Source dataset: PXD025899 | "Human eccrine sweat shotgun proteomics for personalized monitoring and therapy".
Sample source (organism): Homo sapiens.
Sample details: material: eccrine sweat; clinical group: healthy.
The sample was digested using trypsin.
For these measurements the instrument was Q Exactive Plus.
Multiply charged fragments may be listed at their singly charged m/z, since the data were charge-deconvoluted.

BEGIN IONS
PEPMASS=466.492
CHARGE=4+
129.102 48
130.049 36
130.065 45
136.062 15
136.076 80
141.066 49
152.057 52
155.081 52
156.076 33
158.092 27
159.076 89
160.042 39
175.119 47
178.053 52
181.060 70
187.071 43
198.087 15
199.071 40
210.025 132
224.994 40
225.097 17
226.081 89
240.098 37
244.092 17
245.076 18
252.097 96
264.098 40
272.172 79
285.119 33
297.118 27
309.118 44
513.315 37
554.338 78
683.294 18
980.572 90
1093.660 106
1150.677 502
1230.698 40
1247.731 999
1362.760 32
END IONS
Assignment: ENAGEDPGLARQAPK(+57.02)PR
How sure: 0.75
Could also be: other (prob. 0.25)
Peak annotations: y11 = 1247.731 | y10 = 1150.677 | y9 = 1093.660 | y8 = 980.572 | b2-H2O = 226.081 | int. GE-CO = 159.076 | y2 = 272.172 | y4 = 554.338 | int. PG = 155.081 | y1 = 175.119 | int. GE = 187.071 | y11-NH3 = 1230.698 | y12 = 1362.760 | b3-H2O = 297.118 | y1-NH3 = 158.092 | int. ED = 245.076 | b2 = 244.092